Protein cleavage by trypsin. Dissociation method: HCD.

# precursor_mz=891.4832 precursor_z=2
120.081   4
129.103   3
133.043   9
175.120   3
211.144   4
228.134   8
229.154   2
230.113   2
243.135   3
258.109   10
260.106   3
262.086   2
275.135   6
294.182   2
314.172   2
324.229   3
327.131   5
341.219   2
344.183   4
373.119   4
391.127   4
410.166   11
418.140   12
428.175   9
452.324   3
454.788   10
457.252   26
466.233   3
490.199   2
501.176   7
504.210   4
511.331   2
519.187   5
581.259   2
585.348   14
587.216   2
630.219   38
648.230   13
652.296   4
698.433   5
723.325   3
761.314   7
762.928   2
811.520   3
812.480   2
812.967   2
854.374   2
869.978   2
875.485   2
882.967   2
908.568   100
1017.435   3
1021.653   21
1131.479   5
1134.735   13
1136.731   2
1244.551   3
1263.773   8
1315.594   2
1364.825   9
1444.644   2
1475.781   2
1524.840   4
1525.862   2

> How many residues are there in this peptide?
Number of residues: 15.

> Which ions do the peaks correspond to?
175.120 → y1
457.252 → y4
585.348 → y5
698.433 → y6
811.520 → y7
908.568 → y8
454.788 → y8^2+
1021.653 → y9
511.331 → y9^2+
1134.735 → y10
1263.773 → y11
1364.825 → y12
762.928 → y13^2+
258.109 → b2
418.140 → b3
519.187 → b4
648.230 → b5
761.314 → b6
501.176 → b4-H2O
630.219 → b5-H2O
230.113 → a2
882.967 → parent-NH3^2+
211.144 → internal-LP
243.135 → internal-EL
260.106 → internal-VC[+57.0215]
262.086 → internal-C[+57.0215]T
324.229 → internal-LLP
344.183 → internal-TEL
373.119 → internal-C[+57.0215]TE-H2O
391.127 → internal-C[+57.0215]TE
452.324 → internal-PLIK
490.199 → internal-VC[+57.0215]TE
504.210 → internal-C[+57.0215]TEL
133.043 → immonium C(cam)

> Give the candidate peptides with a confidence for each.
- [+43.0058]-DVC[+57.0215]TELLPLIKPQGR (99%)